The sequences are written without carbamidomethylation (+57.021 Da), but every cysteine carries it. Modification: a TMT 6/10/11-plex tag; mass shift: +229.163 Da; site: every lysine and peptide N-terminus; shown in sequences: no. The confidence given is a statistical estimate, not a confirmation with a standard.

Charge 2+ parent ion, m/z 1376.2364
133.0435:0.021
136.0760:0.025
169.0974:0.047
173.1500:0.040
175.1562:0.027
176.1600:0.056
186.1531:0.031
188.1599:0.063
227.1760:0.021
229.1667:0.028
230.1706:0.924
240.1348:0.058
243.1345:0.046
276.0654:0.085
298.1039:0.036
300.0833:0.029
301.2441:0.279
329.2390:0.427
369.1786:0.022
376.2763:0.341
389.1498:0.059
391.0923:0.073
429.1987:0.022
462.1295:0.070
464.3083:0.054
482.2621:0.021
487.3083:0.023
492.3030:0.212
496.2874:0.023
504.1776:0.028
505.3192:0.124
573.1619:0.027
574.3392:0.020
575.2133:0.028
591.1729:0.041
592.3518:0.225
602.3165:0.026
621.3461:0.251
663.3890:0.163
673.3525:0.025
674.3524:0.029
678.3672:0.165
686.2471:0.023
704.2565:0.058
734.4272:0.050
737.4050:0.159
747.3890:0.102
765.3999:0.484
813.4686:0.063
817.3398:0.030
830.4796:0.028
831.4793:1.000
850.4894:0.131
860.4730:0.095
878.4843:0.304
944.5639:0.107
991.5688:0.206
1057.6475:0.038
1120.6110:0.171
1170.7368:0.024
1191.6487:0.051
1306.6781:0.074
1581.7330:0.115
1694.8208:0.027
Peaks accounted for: 376.28 y1, 505.32 y2, 592.35 y3, 663.39 y4, 734.43 y5, 831.48 y6, 944.56 y7, 1057.65 y8, 1170.74 y9, 329.24 b1, 492.30 b2, 621.35 b3, 678.37 b4, 765.40 b5, 878.48 b6, 991.57 b7, 1120.61 b8, 1191.65 b9, 1306.68 b10, 1581.73 b12, 1694.82 b13, 487.31 y2-H2O, 574.34 y3-H2O, 813.47 y6-H2O, 747.39 b5-H2O, 860.47 b6-H2O, 301.24 a1, 464.31 a2, 737.41 a5, 850.49 a6, 169.10 PA internal, 227.18 IL internal, 240.13 PAA internal, 243.13 LE internal, 276.07 DC internal, 389.15 CDI internal, 391.09 DCD internal, 429.20 LEAD internal, 462.13 ADCD internal, 504.18 DCDI internal, 133.04 imm(C(cam)), 136.08 imm(Y), 230.17 tag ion
Top hit: VYEGSILEADCDILIPAASEK, 0.99
Calculated monoisotopic mass: 2750.4454 Da; Explained intensity: 91%; Cleavages seen: 19 of 20; Species: Mus musculus; Precursor neutral mass: 2750.458 Da; Residues whose order the peaks leave open: C11-D12

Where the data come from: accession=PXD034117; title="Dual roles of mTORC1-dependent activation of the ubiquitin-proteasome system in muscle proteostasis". The biological material was derived from Mus musculus. Recorded for this sample: material: skeletal muscle. Peptides were generated by digestion with trypsin. Source instrument: Q Exactive HF.